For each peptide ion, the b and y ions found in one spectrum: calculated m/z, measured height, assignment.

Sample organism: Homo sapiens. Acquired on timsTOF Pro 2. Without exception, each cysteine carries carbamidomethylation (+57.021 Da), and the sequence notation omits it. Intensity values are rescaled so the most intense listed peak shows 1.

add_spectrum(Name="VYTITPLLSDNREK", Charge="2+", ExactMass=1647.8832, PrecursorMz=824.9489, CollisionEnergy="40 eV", data=[(263.139,0.359,"b2"),(364.187,0.393,"b3"),(477.271,0.473,"b4"),(546.299,0.359,"y4"),(578.318,0.321,"b5"),(661.326,0.160,"y5"),(748.358,0.313,"y6"),(788.455,0.267,"b7"),(861.442,0.237,"y7"),(901.539,0.210,"b8"),(974.527,0.195,"y8"),(1071.579,1.000,"y9"),(1172.627,0.454,"y10"),(1285.711,0.275,"y11"),(1386.759,0.137,"y12")])

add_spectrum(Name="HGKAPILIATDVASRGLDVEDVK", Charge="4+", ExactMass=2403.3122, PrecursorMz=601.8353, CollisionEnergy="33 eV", data=[(246.140,0.644,"b5²⁺"),(246.181,0.496,"y2"),(302.682,0.403,"b6²⁺"),(323.183,0.371,"b3"),(359.224,0.611,"b7²⁺"),(361.208,0.410,"y3"),(394.220,0.363,"b4"),(415.766,0.306,"b8²⁺"),(490.251,0.219,"y4"),(491.272,0.255,"b5"),(515.780,0.403,"y9²⁺"),(559.296,0.309,"y10²⁺"),(559.322,0.450,"b11²⁺"),(589.319,0.252,"y5"),(594.815,0.489,"y11²⁺"),(604.357,0.428,"b6"),(644.349,0.371,"y12²⁺"),(701.862,0.708,"y13²⁺"),(704.346,0.263,"y6"),(717.441,0.439,"b7"),(752.386,0.935,"y14²⁺"),(787.905,1.000,"y15²⁺"),(830.525,0.050,"b8"),(844.447,0.540,"y16²⁺"),(900.989,0.460,"y17²⁺"),(908.507,0.187,"b18²⁺"),(957.531,0.266,"y18²⁺"),(958.042,0.349,"b19²⁺"),(1030.553,0.191,"y9"),(1041.576,0.212,"y20²⁺"),(1188.622,0.345,"y11"),(1287.690,0.212,"y12"),(1287.742,0.187,"b13"),(1402.717,0.191,"y13")])

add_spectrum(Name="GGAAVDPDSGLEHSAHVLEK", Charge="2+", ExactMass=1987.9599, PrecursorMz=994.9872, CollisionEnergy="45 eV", data=[(257.124,0.588,"b4"),(356.193,0.320,"b5"),(389.239,0.588,"y3"),(471.220,1.000,"b6"),(488.308,0.366,"y4"),(625.367,0.523,"y5"),(683.299,0.660,"b8"),(783.436,0.373,"y7"),(827.353,0.261,"b10"),(920.495,0.229,"y8"),(940.437,0.418,"b11"),(1049.537,0.595,"y9"),(1306.675,0.392,"y12"),(1364.608,0.340,"b15"),(1518.755,0.340,"y14"),(1600.735,0.150,"b17"),(1633.782,0.196,"y15")])